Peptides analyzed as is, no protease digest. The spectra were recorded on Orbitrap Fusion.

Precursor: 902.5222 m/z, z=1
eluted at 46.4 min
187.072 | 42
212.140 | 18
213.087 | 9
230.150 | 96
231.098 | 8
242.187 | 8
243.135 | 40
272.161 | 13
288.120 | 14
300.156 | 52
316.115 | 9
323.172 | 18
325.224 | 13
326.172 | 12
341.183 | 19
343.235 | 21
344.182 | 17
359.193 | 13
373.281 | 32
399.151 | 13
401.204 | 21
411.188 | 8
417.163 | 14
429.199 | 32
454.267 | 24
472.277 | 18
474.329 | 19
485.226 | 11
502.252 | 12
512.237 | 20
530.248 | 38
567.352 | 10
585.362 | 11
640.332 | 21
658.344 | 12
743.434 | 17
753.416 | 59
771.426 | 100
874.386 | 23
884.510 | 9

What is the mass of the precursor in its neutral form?
The m/z less the proton mass (1.00728), all multiplied by 1, is 901.515 Da.

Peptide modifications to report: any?
No, there is none to report.

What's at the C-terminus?
It is leucine or isoleucine (L/I).

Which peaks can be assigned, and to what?
373.281 → y3 +KLI
474.329 → y4 +T
187.072 → b2 +GE
300.156 → b3 +I
429.199 → b4 +E
530.248 → b5 +T
658.344 → b6 +K
771.426 → b7 +L
585.362 → y5-18
411.188 → b4-18
512.237 → b5-18
640.332 → b6-18
753.416 → b7-18
272.161 → a3
401.204 → a4
502.252 → a5
743.434 → a7
884.510 → parent-18
212.140 → TK-18 internal
213.087 → ET-18 internal
230.150 → TK internal
231.098 → ET internal
242.187 → KL internal
243.135 → EI internal
325.224 → TKL-18 internal
326.172 → IET-18 internal
341.183 → ETK-18 internal
343.235 → TKL internal
344.182 → IET internal
359.193 → ETK internal
472.277 → IETK internal

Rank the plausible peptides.
GEIETKLI
How sure: 99%

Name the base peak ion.
m/z: 771.426 | Ion: b7 | Description: the first 7 residues (GEIETKL), charge 1+

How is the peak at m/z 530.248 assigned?
The peak at m/z 530.248 belongs to b5, i.e. the first 5 residues (GEIET), charge 1+.